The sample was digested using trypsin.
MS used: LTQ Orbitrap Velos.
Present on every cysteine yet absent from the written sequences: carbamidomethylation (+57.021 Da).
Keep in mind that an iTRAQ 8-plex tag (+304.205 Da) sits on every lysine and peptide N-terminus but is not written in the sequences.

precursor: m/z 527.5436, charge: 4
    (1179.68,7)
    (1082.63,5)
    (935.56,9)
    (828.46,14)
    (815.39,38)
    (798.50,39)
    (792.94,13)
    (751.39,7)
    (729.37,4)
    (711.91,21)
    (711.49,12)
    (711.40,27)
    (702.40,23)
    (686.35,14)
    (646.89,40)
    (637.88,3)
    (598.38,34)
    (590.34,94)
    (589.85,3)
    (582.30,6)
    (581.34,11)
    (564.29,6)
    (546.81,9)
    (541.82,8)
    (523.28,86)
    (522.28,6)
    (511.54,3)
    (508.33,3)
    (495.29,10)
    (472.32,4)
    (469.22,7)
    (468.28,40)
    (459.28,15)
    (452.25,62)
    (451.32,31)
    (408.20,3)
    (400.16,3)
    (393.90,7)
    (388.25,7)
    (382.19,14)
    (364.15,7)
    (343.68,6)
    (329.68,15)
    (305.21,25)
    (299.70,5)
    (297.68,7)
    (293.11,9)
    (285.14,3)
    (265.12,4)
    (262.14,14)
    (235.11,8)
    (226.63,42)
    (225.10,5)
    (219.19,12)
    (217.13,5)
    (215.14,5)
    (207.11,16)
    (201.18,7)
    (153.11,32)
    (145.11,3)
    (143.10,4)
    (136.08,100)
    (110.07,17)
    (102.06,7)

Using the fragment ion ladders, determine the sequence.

The neutral mass calculated from the precursor m/z 527.5436 and charge 4+ is 2106.145 Da.

Beginning at water plus a proton (19.018), read the y ions from the C-terminus:
y1 451.32: +432.30 = K(+304.21)
y2 598.38: +147.06 = F
y4 798.50: +200.12 = a mass that would fit L/I + S, or T + V
y5 935.56: +137.06 = H
y6 1082.63: +147.07 = F
y7 1179.68: +97.05 = P
The last y ion falls 927.47 short of MH+, which corresponds to an unresolved gap

b fragments, read from the N-terminus, starting with one proton (1.007):
b1 452.25: +451.24 = M(+15.99) with the terminal +304.21
b2 523.28: +71.03 = A
b3 686.35: +163.07 = Y
b4 815.39: +129.04 = E

Between the cleavages of b 815.39 and y 1179.68, by the precursor mass: 113.09 = L/I

Partial sequence: M(+15.99)AYELPFH<gap 200.12>FK. L stands for leucine or isoleucine, which have the same mass.

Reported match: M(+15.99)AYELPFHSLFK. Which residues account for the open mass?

SL accounts for the 200.12 gap (calc. 200.116).
Whole peptide: calculated 2106.143 Da, measured 2106.145.

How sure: 99%
Ions assigned:
451.32 → y1
598.38 → y2
299.70 → y2^2
798.50 → y4
935.56 → y5
468.28 → y5^2
1082.63 → y6
541.82 → y6^2
1179.68 → y7
590.34 → y7^2
393.90 → y7^3
646.89 → y8^2
792.94 → y10^2
828.46 → y11^2
452.25 → b1
523.28 → b2
686.35 → b3
815.39 → b4
459.28 → y5-H2O^2
581.34 → y7-H2O^2
637.88 → y8-H2O^2
702.40 → y9-H2O^2
751.39 → b4-CH4SO
495.29 → a2
511.54 → precursor-CH4SO^4
207.11 → int. AY-CO
225.10 → int. HS
235.11 → int. AY
265.12 → int. YE-CO
285.14 → int. FH
293.11 → int. YE
364.15 → int. AYE
382.19 → int. PFH
469.22 → int. PFHS
582.30 → int. PFHSL
729.37 → int. PFHSLF
102.06 → immonium E
110.07 → immonium H
136.08 → immonium Y
305.21 → cleaved tag